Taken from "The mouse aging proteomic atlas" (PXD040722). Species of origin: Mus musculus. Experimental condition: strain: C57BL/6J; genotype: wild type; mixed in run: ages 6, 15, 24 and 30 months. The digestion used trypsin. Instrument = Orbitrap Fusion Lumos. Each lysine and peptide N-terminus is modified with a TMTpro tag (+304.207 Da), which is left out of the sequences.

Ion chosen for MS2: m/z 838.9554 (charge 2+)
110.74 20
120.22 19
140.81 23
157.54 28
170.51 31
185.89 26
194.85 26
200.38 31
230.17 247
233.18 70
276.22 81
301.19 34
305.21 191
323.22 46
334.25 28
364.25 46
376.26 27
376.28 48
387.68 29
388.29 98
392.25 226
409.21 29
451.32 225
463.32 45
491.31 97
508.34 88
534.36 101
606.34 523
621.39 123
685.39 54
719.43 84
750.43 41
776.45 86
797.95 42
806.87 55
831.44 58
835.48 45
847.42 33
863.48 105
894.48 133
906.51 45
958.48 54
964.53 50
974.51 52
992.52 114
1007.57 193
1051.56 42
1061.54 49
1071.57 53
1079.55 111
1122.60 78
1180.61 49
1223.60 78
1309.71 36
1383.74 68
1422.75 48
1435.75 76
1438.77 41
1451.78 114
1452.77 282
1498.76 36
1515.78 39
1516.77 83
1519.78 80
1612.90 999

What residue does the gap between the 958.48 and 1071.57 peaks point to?
They sit 113.09 apart, and that matches leucine or isoleucine (L/I) (residue mass 113.08).

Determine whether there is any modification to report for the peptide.
Yes, this peptide carries oxidation on M9.

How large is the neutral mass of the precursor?
The m/z less the proton mass (1.00728), all multiplied by 2, is 1675.896 Da.

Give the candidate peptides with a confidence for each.
1. SVDLGSESM(+15.99)K (prob. 99%)

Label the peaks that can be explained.
ion	m/z
whole tag	305.21
a1+	364.25
b1+	392.25
y1+	451.32
a2+	463.32
b2+	491.31
y2-CH4SO+	534.36
b3+	606.34
y3-CH4SO+	621.39
y3+	685.39
b4+	719.43
y4-CH4SO+	750.43
b5+	776.45
a6+	835.48
b6+	863.48
y6-CH4SO+	894.48
y6+	958.48
a7+	964.53
b7-H2O+	974.51
b7+	992.52
y7-CH4SO+	1007.57
a8+	1051.56
b8-H2O+	1061.54
y7+	1071.57
b8+	1079.55
y8-CH4SO+	1122.60